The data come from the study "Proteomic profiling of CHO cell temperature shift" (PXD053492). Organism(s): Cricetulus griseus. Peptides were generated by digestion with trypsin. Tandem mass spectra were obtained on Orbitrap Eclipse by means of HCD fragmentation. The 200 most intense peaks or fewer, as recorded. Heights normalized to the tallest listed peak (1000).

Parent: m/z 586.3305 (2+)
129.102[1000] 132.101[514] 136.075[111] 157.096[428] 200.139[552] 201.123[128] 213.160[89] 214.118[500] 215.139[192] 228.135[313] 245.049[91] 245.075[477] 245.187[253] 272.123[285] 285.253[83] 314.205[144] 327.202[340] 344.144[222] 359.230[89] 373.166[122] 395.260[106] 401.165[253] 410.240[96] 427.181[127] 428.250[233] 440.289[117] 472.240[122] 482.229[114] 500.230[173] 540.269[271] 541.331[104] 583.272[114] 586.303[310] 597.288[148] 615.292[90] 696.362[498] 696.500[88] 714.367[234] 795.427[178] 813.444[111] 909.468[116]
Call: GVDEVTIVNIL
Probability: 0.99
Modifications: none
Formula: C52H90N12O18
Monoisotopic mass: 1170.6496 Da
Error: -2.7 ppm
Matched intensity: 82%
Bond coverage: 8 of 10
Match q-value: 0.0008
Termini: one end was not made by the enzyme
Stretches of unproven order: G1-V2, T6-I7
Fragment matches: 129.102 [a2]; 200.139 [int NI-CO]; 132.101 [y1]; 214.118 [int VN]; 696.362 [b7-H2O]; 245.075 [int DE]; 157.096 [b2]; 327.202 [int IVN]; 228.135 [int NI]; 272.123 [b3]; 245.187 [y2]; 401.165 [b4]; 714.367 [b7]; 428.250 [int TIVN]; 344.144 [int VDE]; 215.139 [int TI]; 795.427 [b8-H2O]; 500.230 [b5]; 314.205 [int VTI]; 201.123 [int VT]; 472.240 [a5]; 440.289 [y4-H2O]; 909.468 [b9-H2O]; 583.272 [b6-H2O]; 482.229 [b5-H2O]; 813.444 [b8]; 359.230 [y3]; 213.160 [int IV]